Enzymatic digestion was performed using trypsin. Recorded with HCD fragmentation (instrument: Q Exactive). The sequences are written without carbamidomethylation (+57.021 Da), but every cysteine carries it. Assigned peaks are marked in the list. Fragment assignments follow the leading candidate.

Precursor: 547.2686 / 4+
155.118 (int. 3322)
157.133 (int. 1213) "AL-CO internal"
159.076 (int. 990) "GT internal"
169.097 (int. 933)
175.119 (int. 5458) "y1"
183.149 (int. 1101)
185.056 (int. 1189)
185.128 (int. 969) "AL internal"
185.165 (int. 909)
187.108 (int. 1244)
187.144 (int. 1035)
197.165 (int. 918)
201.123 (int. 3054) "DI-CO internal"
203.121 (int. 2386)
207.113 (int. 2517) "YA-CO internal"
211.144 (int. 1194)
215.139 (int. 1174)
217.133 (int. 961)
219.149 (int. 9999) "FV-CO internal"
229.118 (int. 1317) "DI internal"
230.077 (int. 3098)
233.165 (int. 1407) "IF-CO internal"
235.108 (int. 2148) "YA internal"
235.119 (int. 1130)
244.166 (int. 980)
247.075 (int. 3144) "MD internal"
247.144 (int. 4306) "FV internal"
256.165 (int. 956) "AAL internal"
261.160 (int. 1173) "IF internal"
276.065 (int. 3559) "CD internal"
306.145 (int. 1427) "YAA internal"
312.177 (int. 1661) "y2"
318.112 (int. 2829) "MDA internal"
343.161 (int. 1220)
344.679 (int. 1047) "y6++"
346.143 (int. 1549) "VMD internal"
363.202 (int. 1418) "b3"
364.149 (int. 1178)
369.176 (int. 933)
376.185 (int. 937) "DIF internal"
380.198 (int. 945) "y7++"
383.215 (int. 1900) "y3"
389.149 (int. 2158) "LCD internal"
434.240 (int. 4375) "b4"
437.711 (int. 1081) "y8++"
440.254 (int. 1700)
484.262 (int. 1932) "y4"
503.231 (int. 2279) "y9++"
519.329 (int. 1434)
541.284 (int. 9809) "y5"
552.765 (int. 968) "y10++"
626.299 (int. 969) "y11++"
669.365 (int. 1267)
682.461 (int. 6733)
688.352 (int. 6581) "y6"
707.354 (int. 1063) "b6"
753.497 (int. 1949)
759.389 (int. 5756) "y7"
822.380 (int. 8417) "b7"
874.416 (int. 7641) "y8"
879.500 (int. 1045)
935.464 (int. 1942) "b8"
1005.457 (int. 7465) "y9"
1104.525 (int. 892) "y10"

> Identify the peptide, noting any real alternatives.
KYAALCDIFVMDAFGTAHR (confidence 99%)